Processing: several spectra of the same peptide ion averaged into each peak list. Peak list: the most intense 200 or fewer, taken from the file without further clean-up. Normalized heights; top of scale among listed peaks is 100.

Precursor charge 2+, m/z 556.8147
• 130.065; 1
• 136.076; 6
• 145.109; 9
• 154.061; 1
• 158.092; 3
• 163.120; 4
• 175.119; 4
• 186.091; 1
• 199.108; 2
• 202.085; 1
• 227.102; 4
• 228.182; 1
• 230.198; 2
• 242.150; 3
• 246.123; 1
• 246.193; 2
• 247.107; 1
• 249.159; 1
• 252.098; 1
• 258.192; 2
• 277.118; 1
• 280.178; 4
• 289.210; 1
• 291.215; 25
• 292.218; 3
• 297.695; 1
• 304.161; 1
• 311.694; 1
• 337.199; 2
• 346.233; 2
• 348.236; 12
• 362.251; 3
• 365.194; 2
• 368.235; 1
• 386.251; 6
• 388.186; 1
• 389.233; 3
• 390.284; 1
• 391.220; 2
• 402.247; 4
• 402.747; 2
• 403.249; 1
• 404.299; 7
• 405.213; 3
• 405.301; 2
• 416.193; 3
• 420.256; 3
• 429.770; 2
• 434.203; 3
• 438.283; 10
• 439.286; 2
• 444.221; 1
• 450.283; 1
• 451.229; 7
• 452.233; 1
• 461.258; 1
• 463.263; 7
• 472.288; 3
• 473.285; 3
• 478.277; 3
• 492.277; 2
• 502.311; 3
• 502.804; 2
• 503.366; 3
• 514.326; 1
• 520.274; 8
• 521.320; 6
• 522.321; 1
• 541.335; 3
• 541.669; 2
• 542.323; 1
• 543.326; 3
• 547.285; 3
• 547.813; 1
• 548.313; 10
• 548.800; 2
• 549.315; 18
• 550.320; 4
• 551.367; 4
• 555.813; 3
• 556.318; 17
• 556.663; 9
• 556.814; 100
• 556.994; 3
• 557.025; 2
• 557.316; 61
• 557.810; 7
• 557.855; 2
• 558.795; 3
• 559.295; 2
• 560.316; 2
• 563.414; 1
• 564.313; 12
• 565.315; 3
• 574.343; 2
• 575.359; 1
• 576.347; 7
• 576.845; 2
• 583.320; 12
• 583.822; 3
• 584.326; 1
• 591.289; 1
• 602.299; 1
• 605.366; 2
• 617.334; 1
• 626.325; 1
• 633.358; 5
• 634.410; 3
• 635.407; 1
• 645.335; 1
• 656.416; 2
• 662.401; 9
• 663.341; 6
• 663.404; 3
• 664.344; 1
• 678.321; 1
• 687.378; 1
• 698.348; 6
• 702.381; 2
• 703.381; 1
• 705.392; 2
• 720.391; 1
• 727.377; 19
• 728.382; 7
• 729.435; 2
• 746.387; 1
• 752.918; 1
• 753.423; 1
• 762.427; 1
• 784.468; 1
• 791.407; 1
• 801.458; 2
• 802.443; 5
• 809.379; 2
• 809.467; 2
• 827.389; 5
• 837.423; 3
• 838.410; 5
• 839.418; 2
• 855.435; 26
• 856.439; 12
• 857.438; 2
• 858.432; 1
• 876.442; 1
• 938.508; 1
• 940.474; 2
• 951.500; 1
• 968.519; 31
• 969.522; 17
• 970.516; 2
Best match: (itraq4)-LQYLFER
Confidence: 99%
Modified residues: an iTRAQ 4-plex tag on the N-terminus; Molecular formula: C50[13C]3H81N12[15N]O13; Calculated monoisotopic mass: 1111.6148 Da; Matched intensity: 49%; Backbone bonds with an ion: 6 of 6
Peaks accounted for:
* 136.076 = immonium Y
* 145.109 = tag ion
* 158.092 = y1-NH3
* 175.119 = y1
* 230.198 = a1
* 258.192 = b1
* 304.161 = y2
* 386.251 = b2
* 405.213 = internal QYL
* 434.203 = y3-NH3
* 451.229 = y3
* 452.233 = y3 13C
* 521.320 = a3
* 522.321 = a3 13C
* 547.285 = y4-NH3
* 547.813 = prec-H2O 2+
* 549.315 = b3
* 550.320 = b3 13C
* 556.814 = prec 2+
* 557.316 = prec 2+ 13C
* 557.810 = prec 2+ 13C2
* 564.313 = y4
* 565.315 = y4 13C
* 634.410 = a4
* 635.407 = a4 13C
* 662.401 = b4
* 663.404 = b4 13C
* 727.377 = y5
* 728.382 = y5 13C
* 809.467 = b5
* 837.423 = y6-H2O
* 838.410 = y6-NH3
* 839.418 = y6-NH3 13C
* 855.435 = y6
* 856.439 = y6 13C
* 857.438 = y6 13C2
* 858.432 = y6 13C3
* 938.508 = b6

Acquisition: The sample comes from Plasmodium falciparum. Fragmentation used: HCD.